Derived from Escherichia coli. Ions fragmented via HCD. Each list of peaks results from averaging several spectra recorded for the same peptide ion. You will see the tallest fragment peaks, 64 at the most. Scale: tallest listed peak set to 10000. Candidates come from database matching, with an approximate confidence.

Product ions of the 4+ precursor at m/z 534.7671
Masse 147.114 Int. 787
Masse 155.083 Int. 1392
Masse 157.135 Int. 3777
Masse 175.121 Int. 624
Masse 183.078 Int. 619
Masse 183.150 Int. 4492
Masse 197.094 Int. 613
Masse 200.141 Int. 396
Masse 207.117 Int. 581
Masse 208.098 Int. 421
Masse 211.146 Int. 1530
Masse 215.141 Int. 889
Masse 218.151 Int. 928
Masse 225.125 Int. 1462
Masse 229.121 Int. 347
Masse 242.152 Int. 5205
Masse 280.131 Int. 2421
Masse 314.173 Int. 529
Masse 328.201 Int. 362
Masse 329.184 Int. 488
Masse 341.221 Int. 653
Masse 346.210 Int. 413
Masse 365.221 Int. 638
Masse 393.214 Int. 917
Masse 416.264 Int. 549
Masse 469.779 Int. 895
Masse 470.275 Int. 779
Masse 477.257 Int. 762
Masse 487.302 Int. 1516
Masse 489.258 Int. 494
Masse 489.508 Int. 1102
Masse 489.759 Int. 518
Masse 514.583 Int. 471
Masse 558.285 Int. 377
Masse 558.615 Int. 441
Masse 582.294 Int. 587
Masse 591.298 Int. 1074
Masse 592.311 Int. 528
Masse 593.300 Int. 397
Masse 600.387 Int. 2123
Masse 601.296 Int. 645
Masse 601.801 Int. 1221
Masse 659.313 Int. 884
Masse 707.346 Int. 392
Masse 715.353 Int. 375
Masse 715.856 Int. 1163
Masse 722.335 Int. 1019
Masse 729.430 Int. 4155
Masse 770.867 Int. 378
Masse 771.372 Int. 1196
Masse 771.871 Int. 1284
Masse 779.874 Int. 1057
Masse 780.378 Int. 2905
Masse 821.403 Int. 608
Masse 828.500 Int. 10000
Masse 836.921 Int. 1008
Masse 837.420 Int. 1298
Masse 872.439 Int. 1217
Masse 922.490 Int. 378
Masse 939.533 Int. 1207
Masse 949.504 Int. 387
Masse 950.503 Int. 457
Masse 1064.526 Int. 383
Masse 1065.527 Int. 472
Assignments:
147.114 y1 +K
218.151 y2 +A
346.210 y3 +Q
477.257 y4 +M
950.503 y8
1065.527 y9 +D
601.801 y10 2+ +H
659.313 y11 2+ +D
715.856 y12 2+ +L
780.378 y13 2+ +E
836.921 y14 2+ +I
558.285 y14 3+
872.439 y15 2+ +A
489.258 y17 4+ +PL
183.078 b2 +E[Glu->pyro-Glu]A
280.131 b3 +P
393.214 b4 +L
200.141 y2-H2O
328.201 y3-H2O
329.184 y3-NH3
593.300 y10-NH3 2+
707.346 y12-NH3 2+
771.372 y13-H2O 2+
771.871 y13-NH3 2+
821.403 b15-H2O 2+
155.083 a2
365.221 a4
314.173 internal AIE
489.508 y17 4+ isotope
489.759 y17 4+ 2nd isotope
558.615 y14 3+ isotope
837.420 y14 2+ isotope
Proposed sequence: E[Glu->pyro-Glu]APLAIELDHDKVMN[Deamidated]MQAK (99%)
Modifications: cyclisation to pyroglutamate on E1 and deamidation on N15 | Monoisotopic mass: 2135.0391 Da | Protein: Large ribosomal subunit protein bL25 (rplY, P68919) | Location: 35-53 | Organism: Escherichia coli